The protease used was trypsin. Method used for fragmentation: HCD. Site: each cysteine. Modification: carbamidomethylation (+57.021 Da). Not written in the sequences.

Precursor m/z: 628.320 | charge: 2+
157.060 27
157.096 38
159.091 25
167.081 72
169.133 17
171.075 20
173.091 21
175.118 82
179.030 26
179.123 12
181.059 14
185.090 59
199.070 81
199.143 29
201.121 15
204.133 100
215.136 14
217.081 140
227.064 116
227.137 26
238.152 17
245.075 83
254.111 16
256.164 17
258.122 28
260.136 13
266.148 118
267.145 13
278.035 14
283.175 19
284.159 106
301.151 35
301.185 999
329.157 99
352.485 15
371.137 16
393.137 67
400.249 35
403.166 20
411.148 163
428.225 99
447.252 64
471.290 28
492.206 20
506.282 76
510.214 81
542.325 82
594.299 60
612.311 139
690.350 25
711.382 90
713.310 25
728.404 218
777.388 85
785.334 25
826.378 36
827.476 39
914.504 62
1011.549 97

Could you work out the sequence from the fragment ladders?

Neutral mass 1254.625 Da (precursor m/z 628.320, 2+).

y ions read from the C-terminal end; the starting point is water plus a proton (19.018):
y2 204.133: +185.115 = perhaps G + K (order unknown)
y3 301.185: +97.052 = P
y4 400.249: +99.064 = V
y5 471.290: +71.041 = A
y6 542.325: +71.035 = A
y7 728.404: +186.079 = W
y8 827.476: +99.072 = V
y9 914.504: +87.028 = S
y10 1011.549: +97.045 = P
From: last y ion; to: whole peptide (MH+); difference: 244.08 = perhaps D + E, or M(+15.99) + P (order unknown)

b ions, from the N-terminus, starting at a proton (1.007):
b2 245.075: +244.068 = perhaps D + E (order unknown)
b? 785.334: +540.259 = residues left unassigned

The steps fix [244.068 Da]PSVWAAVP[185.115 Da], where a mass stands for residues that they leave open.

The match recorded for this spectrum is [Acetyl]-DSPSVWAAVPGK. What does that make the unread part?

[Acetyl]-DS accounts for the 244.068 gap (calc. 244.070).
GK accounts for the 185.115 gap (calc. 185.116).
The peptide's calculated mass is 1254.624 Da.

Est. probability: 99%
Assignments: 157.096 is int(SP-CO); 159.091 is imm. W; 167.081 is int(SP-H2O); 185.090 is int(SP); 204.133 is y2; 217.081 is a2; 227.064 is b2-H2O; 245.075 is b2; 258.122 is int(WA); 283.175 is y3-H2O; 284.159 is y3-NH3; 301.185 is y3; 329.157 is int(WAA); 400.249 is y4; 411.148 is b4-H2O; 428.225 is int(VWAA); 471.290 is y5; 506.282 is y10 2+; 510.214 is b5-H2O; 542.325 is y6; 612.311 is int(PSVWAA); 711.382 is y7-NH3; 728.404 is y7; 785.334 is b7; 827.476 is y8; 914.504 is y9; 1011.549 is y10